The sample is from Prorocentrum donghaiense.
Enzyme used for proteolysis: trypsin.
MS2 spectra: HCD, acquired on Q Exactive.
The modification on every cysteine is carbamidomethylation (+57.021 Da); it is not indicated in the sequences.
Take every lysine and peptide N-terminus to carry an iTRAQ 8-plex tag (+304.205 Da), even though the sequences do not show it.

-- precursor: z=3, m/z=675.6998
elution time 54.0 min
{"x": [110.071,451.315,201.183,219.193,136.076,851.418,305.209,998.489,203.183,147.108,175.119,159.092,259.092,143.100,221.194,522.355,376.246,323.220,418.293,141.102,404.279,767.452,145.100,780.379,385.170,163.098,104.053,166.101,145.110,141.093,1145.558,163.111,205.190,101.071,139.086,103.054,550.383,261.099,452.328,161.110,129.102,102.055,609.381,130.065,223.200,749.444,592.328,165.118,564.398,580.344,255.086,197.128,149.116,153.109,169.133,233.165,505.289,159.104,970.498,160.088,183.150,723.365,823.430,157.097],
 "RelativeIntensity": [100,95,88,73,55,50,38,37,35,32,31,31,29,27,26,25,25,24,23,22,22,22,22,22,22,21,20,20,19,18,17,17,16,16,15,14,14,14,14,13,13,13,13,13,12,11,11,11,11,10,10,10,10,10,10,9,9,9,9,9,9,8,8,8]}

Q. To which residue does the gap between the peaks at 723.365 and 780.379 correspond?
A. The gap equals 57.014 and corresponds to glycine (G), which has a residue mass of 57.021.

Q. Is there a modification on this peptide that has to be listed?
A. The answer is no.

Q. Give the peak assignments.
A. 451.315 [y1 +K]; 522.355 [y2 +A]; 609.381 [y3 +S]; 767.452 [y5 +GT]; 376.246 [b1 +A]; 505.289 [b2 +E]; 592.328 [b3 +S]; 723.365 [b4 +M]; 780.379 [b5 +G]; 851.418 [b6 +A]; 998.489 [b7 +F]; 1145.558 [b8 +F]; 749.444 [y5-H2O]; 102.055 [imm(E)]; 104.053 [imm(M)]; 305.209 [whole tag]

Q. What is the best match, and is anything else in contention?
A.
#1 AESMGAFFIGTSAK [99%]

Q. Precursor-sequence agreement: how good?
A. The m/z calculates to 675.7027, so the error is -4.3 ppm.

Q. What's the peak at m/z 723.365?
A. The peak at m/z 723.365 belongs to b4, i.e. the first 4 residues (AESM), charge 1+.